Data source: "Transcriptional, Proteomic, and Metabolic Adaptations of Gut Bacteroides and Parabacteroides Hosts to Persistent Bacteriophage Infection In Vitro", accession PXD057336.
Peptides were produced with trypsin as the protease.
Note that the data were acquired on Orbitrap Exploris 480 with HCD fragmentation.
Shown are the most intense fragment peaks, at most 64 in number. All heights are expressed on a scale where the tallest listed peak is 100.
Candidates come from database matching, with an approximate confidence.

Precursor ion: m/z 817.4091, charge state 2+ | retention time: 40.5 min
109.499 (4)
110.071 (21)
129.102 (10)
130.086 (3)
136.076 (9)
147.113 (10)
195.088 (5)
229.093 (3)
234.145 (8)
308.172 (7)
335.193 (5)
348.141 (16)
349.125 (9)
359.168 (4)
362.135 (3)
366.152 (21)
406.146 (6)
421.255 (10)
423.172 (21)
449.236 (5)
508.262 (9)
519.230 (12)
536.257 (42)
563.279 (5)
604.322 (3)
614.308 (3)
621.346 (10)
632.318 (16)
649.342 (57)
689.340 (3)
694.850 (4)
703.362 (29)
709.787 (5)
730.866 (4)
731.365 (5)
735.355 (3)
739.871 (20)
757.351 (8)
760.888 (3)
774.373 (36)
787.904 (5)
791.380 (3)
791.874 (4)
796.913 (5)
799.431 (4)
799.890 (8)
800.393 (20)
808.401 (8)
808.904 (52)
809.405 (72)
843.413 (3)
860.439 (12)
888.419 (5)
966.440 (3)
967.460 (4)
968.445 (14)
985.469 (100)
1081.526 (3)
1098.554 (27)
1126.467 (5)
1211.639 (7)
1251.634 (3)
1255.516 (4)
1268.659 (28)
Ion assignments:
y1 +K 147.113
y2 +S 234.145
y3 +T 335.193
y4 +N 449.236
y5 +N 563.279
y7 +PN 774.373
y8 +N 888.419
y9 +P 985.469
y10 +L 1098.554
y11 +L 1211.639
y12 +G 1268.659
y13^2 +H 703.362
b2 +NN 229.093
b3 +H 366.152
b4 +G 423.172
b5 +L 536.257
b6 +L 649.342
b8 +PN 860.439
y1-H2O 129.102
y1-NH3 130.086
y7-NH3 757.351
y9-H2O 967.460
y9-NH3 968.445
y10-NH3 1081.526
y12-NH3 1251.634
y13-NH3^2 694.850
b3-H2O 348.141
b3-NH3 349.125
b4-NH3 406.146
b5-NH3 519.230
b6-NH3 632.318
b8-NH3 843.413
a5 508.262
a6 621.346
p-H2O^2 808.401
int. HG 195.088
int. HGL 308.172
int. HGLL 421.255
imm H 110.071
First choice: NNHGLLPNPNNNTSK (confidence 0.99)
Mods: none
Calculated monoisotopic mass: 1632.7968 Da
Error: +4.2 ppm
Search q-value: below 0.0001